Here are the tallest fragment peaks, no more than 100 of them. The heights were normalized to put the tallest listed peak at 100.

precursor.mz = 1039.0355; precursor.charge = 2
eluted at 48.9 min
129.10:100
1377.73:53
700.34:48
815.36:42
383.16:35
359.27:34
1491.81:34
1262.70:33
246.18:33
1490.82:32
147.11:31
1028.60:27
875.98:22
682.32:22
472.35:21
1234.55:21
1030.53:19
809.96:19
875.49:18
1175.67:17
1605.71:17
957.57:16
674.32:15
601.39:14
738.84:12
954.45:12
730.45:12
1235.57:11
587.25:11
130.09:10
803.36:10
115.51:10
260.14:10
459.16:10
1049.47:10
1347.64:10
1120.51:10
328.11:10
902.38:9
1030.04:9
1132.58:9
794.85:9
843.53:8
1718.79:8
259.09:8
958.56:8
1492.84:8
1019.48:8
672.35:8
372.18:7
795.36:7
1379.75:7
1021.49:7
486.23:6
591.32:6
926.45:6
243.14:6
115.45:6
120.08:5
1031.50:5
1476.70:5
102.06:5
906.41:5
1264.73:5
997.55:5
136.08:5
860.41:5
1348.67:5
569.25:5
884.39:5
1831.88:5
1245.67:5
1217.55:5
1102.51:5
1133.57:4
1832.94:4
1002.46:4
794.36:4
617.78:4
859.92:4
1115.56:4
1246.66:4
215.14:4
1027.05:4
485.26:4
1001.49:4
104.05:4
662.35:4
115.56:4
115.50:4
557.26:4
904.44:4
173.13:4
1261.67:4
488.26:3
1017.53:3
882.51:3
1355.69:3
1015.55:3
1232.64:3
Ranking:
- (pyro)-QTDMKLDSFANLEEILVK 0.99
Elemental formula: C92H149N21O31S; Calculated monoisotopic mass: 2076.0449 Da; Precursor mass error: +5.6 ppm; Matched intensity: 76%; Cleavages seen: 15 of 17; Protein: Uncharacterized protein (DVU_0410, Q72F08); Protein positions: 8-25; Protein's organism: Nitratidesulfovibrio vulgaris
Identified fragments: y1-H2O 129.10 | y12 1377.73 | b6 700.34 | b7 815.36 | y3 359.27 | y13 iso1 1491.81 | y11 1262.70 | y2 246.18 | y13 1490.82 | y1 147.11 | y9 1028.60 | y15++ iso1 875.98 | b6-H2O 682.32 | y4 472.35 | b11 1234.55 | parent-NH3++ 1030.53 | y14++ 809.96 | y15++ 875.49 | y10 1175.67 | b14 1605.71 | y8 957.57 | b12++ 674.32 | y5 601.39 | b13++ 738.84 | b5 587.25 | y1-NH3 130.09 | b14++ 803.36 | int MK 260.14 | b4 459.16 | b9 1049.47 | b12 1347.64 | b10 1120.51 | b3 328.11 | parent-H2O++ 1030.04 | b14-NH3++ 794.85 | y7 843.53 | b15 1718.79 | int EE 259.09 | a6 672.35 | int LEE 372.18 | int NLEE 486.23 | int LE 243.14 | F immonium 120.08 | E immonium 102.06 | b5-H2O 569.25 | b8-H2O 884.39 | b16 1831.88 | y11-NH3 1245.67 | b14-H2O++ 794.36 | b11++ 617.78 | int LE-CO 215.14 | int LEEI 485.26 | M immonium 104.05 | int DMKL 488.26

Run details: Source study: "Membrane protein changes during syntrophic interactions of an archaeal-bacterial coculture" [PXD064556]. Species listed for the study: Nitratidesulfovibrio vulgaris str. Hildenborough and Methanococcus maripaludis S2. The proteins were cleaved with trypsin. Run on Orbitrap Exploris 480, fragmented with HCD.